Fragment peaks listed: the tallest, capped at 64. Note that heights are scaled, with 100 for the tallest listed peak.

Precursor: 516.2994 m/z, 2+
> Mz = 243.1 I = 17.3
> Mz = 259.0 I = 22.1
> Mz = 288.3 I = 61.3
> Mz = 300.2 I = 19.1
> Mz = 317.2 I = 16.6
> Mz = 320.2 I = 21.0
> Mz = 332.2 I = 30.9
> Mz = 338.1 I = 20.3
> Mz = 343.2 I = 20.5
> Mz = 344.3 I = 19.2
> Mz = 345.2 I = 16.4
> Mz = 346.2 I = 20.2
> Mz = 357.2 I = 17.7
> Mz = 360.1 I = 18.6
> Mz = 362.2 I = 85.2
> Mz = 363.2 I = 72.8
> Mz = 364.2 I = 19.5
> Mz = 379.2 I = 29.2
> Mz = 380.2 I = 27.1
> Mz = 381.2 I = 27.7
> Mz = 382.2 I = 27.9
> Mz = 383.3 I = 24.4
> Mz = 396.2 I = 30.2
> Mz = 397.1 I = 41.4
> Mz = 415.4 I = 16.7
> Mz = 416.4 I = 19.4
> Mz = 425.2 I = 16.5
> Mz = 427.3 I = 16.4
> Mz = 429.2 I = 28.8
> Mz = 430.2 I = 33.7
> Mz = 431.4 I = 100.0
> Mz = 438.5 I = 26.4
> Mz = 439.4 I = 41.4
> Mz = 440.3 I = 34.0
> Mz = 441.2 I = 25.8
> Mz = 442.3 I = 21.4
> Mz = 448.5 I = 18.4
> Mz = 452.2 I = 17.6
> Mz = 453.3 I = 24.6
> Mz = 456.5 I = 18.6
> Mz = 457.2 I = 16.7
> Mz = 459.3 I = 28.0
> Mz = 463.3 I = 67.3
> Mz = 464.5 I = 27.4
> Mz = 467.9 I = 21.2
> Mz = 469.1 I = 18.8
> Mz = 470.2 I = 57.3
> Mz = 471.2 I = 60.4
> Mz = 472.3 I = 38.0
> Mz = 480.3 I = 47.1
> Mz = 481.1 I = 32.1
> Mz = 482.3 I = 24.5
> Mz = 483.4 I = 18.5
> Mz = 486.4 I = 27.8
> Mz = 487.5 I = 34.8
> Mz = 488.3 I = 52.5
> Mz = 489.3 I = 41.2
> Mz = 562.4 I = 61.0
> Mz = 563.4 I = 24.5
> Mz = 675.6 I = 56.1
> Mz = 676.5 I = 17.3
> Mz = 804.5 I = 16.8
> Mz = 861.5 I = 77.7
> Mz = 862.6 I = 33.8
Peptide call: GLGELVMGKK (0.99)
Modifications: none; Molecular formula: C45H82N12O13S; Precursor mass error: -0.2 ppm; Matched intensity: 29%; Cleavages seen: 6 of 9; Order not shown by the fragments: G1-L2, G8-K10
Fragment ions:
m/z 332.2: y3
m/z 357.2: b4
m/z 431.4: y8^2
m/z 452.2: b5-H2O
m/z 463.3: y4
m/z 464.5: y4 13C
m/z 470.2: b5
m/z 562.4: y5
m/z 563.4: y5 13C
m/z 675.6: y6
m/z 676.5: y6 13C
m/z 804.5: y7
m/z 861.5: y8
m/z 862.6: y8 13C

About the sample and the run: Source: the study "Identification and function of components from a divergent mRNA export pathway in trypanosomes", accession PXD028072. The sample analysed here came from Trypanosoma cruzi Dm28c. The sample: strain: Dm28c; genotype: wild type. Protein cleavage by trypsin. Instrument = LTQ Orbitrap XL ETD. MS2 resolution: low (0.5 m/z tolerance).